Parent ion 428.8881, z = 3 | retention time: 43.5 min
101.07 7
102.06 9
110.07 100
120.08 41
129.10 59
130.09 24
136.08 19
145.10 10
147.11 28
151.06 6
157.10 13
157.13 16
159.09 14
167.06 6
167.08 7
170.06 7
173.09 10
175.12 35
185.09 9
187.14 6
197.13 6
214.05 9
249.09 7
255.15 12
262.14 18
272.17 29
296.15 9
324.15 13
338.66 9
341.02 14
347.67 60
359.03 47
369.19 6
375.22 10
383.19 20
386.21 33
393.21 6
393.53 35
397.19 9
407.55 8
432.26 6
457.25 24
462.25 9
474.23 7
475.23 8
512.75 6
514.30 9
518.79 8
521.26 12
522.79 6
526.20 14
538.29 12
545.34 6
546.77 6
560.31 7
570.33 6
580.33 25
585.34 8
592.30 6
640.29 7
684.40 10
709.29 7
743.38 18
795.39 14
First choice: TM[Oxidation]LKEQYIDK (confident, 99%)
Mods: oxidation on M2
Elemental formula: C56H93N13O19S
Error: -0.5 ppm
Bonds covered: 8 of 9
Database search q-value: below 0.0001
Organism: Mus musculus
Neutral mass: 1283.642 Da
Ions assigned: Q immonium = 101.07; E immonium = 102.06; y1-H2O = 129.10; y1-NH3 = 130.09; Y immonium = 136.08; y1 = 147.11; b2-CH4SO = 185.09; b2 = 249.09; y2 = 262.14; y3 = 375.22; parent-CH4SO 3+ = 407.55; y7 2+ = 462.25; y8 2+ = 518.79; y4-NH3 = 521.26; y4 = 538.29; y9-CH4SO 2+ = 560.31; y9 2+ = 592.30; y6 = 795.39

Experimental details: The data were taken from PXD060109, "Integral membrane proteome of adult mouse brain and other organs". The sample under study is from Mus musculus. Experimental condition: genotype: wild type; material: forebrain; extract: integral membrane fraction (carbonate-extracted); time: adult. The sample was digested using trypsin.